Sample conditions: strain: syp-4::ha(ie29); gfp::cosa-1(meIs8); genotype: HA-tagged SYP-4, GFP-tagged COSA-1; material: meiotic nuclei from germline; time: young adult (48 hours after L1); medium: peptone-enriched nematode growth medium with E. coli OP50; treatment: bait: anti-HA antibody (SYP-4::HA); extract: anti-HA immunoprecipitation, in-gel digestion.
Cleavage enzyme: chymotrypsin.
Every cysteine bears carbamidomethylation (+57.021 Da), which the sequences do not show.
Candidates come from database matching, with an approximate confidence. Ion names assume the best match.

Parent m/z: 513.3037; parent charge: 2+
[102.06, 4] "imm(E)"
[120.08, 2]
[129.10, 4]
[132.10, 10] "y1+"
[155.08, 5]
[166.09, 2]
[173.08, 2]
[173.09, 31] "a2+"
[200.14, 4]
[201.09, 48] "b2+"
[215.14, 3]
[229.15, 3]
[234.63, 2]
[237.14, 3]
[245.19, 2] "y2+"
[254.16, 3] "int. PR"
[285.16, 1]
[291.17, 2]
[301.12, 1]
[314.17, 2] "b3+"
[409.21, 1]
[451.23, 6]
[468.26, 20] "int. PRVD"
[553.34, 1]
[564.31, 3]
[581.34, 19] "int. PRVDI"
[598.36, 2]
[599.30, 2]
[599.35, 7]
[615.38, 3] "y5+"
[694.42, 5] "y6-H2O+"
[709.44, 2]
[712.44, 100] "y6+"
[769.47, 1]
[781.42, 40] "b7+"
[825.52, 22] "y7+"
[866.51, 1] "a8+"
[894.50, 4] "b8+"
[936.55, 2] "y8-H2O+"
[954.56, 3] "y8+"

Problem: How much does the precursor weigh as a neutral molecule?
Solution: 1024.593 Da, obtained as 2 × (m/z − 1.00728).

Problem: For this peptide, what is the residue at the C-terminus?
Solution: Leucine or isoleucine [L/I].

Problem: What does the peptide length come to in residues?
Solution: Peptide length = 9 residues.

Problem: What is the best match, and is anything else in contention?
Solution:
1. AEIPRVDIL: very strong, 99%

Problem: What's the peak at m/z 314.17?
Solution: m/z 314.17, ion b3+, the first 3 residues (AEI), charge 1+.

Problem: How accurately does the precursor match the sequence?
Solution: The expected m/z is 513.3031, making the error +1.1 ppm.

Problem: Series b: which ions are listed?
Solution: b2, b3, b7 and b8.

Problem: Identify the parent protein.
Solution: Rhodanese domain-containing protein (dhs-30, Q65ZI3), residues 118 to 126.